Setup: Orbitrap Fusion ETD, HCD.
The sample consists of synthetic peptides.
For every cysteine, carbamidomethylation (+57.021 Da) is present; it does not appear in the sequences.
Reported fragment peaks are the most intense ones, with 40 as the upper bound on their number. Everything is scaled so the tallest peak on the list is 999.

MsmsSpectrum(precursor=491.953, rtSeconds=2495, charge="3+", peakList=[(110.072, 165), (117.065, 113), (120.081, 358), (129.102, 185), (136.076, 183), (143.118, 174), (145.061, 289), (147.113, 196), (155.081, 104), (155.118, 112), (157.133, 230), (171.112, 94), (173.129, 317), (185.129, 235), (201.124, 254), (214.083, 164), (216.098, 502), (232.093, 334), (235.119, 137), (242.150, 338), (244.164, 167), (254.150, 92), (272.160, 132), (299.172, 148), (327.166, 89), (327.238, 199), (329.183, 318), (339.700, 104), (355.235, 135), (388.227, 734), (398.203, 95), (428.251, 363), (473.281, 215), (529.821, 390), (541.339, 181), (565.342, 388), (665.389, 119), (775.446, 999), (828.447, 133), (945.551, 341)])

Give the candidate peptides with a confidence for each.
SGSLALGLPHLPSPK
Probability correct: 99%

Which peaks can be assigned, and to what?
y7 at 775.446, y7^2 at 388.227, y10^2 at 529.821, y11^2 at 565.342, y4 at 428.251, y9 at 945.551, int ALG at 242.150, b3 at 232.093, int GSLA at 329.183, int SL-CO at 173.129, b2 at 145.061, int SL at 201.124, int LA at 185.129, int LA-CO at 157.133, y9^2 at 473.281, y1 at 147.113, y1-H2O at 129.102, y5 at 541.339, int LG-CO at 143.118, y2 at 244.164, imm. H at 110.072, b3-H2O at 214.083, int PH at 235.119, int LALG at 355.235, int SLA at 272.160, a2 at 117.065, y6^2 at 339.700, b5-H2O at 398.203, int LG at 171.112, int SLA-H2O at 254.150, b4-H2O at 327.166